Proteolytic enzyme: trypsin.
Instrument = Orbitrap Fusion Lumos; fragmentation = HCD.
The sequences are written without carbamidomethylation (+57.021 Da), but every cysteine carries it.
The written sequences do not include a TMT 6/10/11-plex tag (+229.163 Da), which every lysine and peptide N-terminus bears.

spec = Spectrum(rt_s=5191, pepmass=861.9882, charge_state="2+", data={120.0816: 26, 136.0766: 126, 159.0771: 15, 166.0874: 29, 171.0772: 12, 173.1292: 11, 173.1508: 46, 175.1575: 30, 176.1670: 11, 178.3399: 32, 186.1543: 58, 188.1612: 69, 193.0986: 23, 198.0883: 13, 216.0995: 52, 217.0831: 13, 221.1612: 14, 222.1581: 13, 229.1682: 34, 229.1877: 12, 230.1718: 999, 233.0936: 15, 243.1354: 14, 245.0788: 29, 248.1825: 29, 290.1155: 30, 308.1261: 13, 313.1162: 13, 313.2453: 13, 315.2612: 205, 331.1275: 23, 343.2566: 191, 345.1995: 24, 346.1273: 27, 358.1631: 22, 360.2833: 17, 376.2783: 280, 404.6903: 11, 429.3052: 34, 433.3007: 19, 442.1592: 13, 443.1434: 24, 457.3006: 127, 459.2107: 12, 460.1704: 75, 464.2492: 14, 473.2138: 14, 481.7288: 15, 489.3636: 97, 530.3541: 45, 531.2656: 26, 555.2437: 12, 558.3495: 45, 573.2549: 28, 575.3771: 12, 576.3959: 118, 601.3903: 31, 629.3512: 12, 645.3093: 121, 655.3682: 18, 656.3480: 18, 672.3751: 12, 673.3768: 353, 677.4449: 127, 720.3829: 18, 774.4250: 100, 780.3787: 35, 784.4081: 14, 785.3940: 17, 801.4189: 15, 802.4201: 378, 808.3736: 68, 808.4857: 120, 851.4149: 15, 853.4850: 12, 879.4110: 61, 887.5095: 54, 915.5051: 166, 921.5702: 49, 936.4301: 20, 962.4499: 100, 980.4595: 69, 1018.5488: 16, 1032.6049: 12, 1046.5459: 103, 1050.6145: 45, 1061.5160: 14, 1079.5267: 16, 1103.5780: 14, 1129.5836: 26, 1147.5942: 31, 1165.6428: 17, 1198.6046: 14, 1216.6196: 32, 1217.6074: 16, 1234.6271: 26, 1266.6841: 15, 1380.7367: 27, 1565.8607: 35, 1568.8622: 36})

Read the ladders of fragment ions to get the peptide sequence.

Precursor: m/z 861.9882; charge: 2+; neutral mass: 1721.962 Da.

y ions: C-terminus first, starting mass water plus a proton (19.018):
y1 376.2783: +357.2605 = K(+229.16)
y2 489.3636: +113.0853 = L/I
y3 576.3959: +87.0323 = S
y4 677.4449: +101.0490 = T
y5 808.4857: +131.0408 = M
y6 921.5702: +113.0845 = L/I
y7 1050.6145: +129.0443 = E
y8 1165.6428: +115.0283 = D
y9 1266.6841: +101.0413 = T
y10 1380.7367: +114.0526 = N
Gap from the last y ion to MH+: 342.23 = L/I with the terminal +229.16

Reading the b ions from the N-terminus, with a proton (1.007) as the start:
b1 343.2566: +342.2493 = L/I with the terminal +229.16
b2 457.3006: +114.0440 = N
b3 558.3495: +101.0489 = T
b4 673.3768: +115.0273 = D
b5 802.4201: +129.0433 = E
b6 915.5051: +113.0850 = L/I
b7 1046.5459: +131.0408 = M
b8 1147.5942: +101.0483 = T
b9 1234.6271: +87.0329 = S
Subtract the last b ion from the whole peptide (MH+, less water): 470.33 = a gap that could be K(+229.16) + L/I

We match the spectrum to INTDEIMTSLK, calculated mass 1721.964 Da. Note that the steps do not separate L from I.

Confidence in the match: almost certain
Assigned peaks:
| m/z | ion |
|---|---|
| 376.2783 | y1 |
| 489.3636 | y2 |
| 576.3959 | y3 |
| 677.4449 | y4 |
| 808.4857 | y5 |
| 921.5702 | y6 |
| 1050.6145 | y7 |
| 1165.6428 | y8 |
| 1266.6841 | y9 |
| 1380.7367 | y10 |
| 343.2566 | b1 |
| 457.3006 | b2 |
| 558.3495 | b3 |
| 673.3768 | b4 |
| 802.4201 | b5 |
| 915.5051 | b6 |
| 1046.5459 | b7 |
| 1147.5942 | b8 |
| 1234.6271 | b9 |
| 1032.6049 | y7-H2O |
| 655.3682 | b4-H2O |
| 656.3480 | b4-NH3 |
| 784.4081 | b5-H2O |
| 785.3940 | b5-NH3 |
| 1129.5836 | b8-H2O |
| 1216.6196 | b9-H2O |
| 1217.6074 | b9-NH3 |
| 315.2612 | a1 |
| 429.3052 | a2 |
| 530.3541 | a3 |
| 774.4250 | a5 |
| 887.5095 | a6 |
| 1018.5488 | a7 |
| 853.4850 | precursor-NH3++ |
| 198.0883 | internal-NT-H2O |
| 216.0995 | internal-NT |
| 217.0831 | internal-TD |
| 243.1354 | internal-EI |
| 245.0788 | internal-DE |
| 313.1162 | internal-NTD-H2O |
| 331.1275 | internal-NTD |
| 346.1273 | internal-TDE |
| 358.1631 | internal-DEI |
| 459.2107 | internal-TDEI |
| 460.1704 | internal-NTDE |
| 230.1718 | whole tag |